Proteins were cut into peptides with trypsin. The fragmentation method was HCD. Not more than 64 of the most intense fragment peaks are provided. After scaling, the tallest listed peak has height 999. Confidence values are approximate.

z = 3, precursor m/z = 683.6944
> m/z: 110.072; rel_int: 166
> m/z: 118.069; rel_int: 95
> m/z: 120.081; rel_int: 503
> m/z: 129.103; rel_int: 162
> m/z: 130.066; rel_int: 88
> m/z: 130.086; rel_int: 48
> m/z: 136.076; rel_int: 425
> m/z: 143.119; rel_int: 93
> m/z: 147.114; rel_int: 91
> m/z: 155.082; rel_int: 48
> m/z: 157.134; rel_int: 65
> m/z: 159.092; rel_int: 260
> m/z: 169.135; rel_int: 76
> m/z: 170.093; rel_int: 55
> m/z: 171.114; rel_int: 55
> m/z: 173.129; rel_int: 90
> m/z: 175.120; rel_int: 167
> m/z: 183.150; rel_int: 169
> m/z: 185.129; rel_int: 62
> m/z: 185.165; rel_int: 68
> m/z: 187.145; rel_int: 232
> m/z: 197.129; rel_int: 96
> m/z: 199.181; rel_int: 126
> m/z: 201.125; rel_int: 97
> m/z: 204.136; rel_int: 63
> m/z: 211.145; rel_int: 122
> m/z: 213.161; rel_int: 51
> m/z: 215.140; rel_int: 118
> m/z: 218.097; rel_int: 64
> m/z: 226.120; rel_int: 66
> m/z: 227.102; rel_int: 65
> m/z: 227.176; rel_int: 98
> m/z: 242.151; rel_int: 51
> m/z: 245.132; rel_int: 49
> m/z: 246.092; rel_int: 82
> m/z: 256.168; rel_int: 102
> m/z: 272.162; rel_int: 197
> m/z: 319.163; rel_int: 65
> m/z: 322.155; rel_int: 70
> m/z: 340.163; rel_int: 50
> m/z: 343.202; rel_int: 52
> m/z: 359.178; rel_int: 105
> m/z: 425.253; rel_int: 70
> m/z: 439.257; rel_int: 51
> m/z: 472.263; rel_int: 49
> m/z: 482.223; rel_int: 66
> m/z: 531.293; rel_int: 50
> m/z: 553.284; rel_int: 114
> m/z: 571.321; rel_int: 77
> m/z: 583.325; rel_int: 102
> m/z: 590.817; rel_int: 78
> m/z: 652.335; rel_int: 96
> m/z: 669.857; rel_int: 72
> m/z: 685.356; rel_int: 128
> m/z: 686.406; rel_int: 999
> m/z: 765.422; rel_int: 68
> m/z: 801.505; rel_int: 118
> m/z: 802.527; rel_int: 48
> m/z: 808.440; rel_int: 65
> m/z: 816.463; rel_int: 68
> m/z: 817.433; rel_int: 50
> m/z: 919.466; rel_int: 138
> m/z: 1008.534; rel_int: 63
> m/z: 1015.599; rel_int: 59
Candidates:
1. NMIIVPEMIGSVIGIYN[+0.9840]GK [98%]
Mass error: -3.5 ppm
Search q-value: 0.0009
Observed mass: 2048.061 Da
Stretches of unproven order: N1-M2, V5-I9, G10-V12, G14-I15
Fragment assignments:
136.076 → Imm-Y
129.103 → y1-18
359.178 → b3
652.335 → y6
147.114 → y1
246.092 → b2
765.422 → y7
482.223 → y4
319.163 → y3
218.097 → a2
204.136 → y2
1008.534 → y10
472.263 → b4
130.086 → y1-17